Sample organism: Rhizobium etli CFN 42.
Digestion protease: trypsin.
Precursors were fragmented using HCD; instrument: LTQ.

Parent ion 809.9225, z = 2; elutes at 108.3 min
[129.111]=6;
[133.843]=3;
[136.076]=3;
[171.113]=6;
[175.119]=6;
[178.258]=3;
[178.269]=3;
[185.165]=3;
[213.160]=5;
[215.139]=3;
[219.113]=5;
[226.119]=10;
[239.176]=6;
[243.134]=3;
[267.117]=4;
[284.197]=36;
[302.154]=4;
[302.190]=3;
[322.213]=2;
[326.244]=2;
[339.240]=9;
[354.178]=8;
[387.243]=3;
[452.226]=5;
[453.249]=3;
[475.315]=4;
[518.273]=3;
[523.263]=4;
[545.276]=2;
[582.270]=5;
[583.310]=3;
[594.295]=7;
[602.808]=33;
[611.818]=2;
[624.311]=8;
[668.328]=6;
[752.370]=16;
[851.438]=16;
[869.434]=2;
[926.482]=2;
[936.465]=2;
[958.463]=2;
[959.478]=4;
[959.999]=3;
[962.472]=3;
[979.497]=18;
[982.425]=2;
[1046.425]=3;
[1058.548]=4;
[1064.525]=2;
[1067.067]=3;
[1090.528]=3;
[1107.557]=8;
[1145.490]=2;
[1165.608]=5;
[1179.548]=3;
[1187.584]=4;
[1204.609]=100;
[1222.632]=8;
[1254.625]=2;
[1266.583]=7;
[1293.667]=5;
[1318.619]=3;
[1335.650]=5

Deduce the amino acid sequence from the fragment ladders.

Taking the precursor at m/z 809.9225 with its charge of 2+, we get a neutral mass of 1617.830 Da.

Take water plus a proton (19.018) as the start and read the y series from the C-terminus:
y1 175.119: +156.101 = R
y 452.226: +277.107 = a gap consistent with N + Y
y 523.263: +71.037 = A
y 624.311: +101.048 = T
y 752.370: +128.059 = Q
y 851.438: +99.068 = V
y 979.497: +128.059 = Q
y 1107.557: +128.060 = Q
y 1204.609: +97.052 = P
y 1335.650: +131.041 = M
Remainder from the last y ion to MH+: 283.19 = an open gap

b series, read from the N-terminus, starting from a proton (1.007):
b2 171.113: +170.106 = a gap consistent with A + V, or G + L/I
b3 284.197: +113.084 = L/I

Result: (170.106 Da)LMPQQVQTA(277.107 Da)R, incomplete where a mass is shown. L = Leu or Ile.

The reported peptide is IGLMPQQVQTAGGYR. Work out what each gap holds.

- IG: calculated 170.106, observed 170.106
- GGY: calculated 277.106, observed 277.107
Whole peptide: calculated 1617.830 Da, measured 1617.830.

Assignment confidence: 99%
Assignments:
* 136.076 = imm(Y)
* 171.113 = b2
* 175.119 = y1
* 226.119 = int. PQ
* 284.197 = b3
* 302.154 = int. GLM
* 354.178 = int. PQQ
* 452.226 = y4
* 453.249 = int. PQQV
* 523.263 = y5
* 545.276 = y10-H2O++
* 594.295 = y11-NH3++
* 602.808 = y11++
* 624.311 = y6
* 668.328 = y12++
* 752.370 = y7
* 851.438 = y8
* 962.472 = y9-NH3
* 979.497 = y9
* 1090.528 = y10-NH3
* 1107.557 = y10
* 1187.584 = y11-NH3
* 1204.609 = y11
* 1318.619 = y12-NH3
* 1335.650 = y12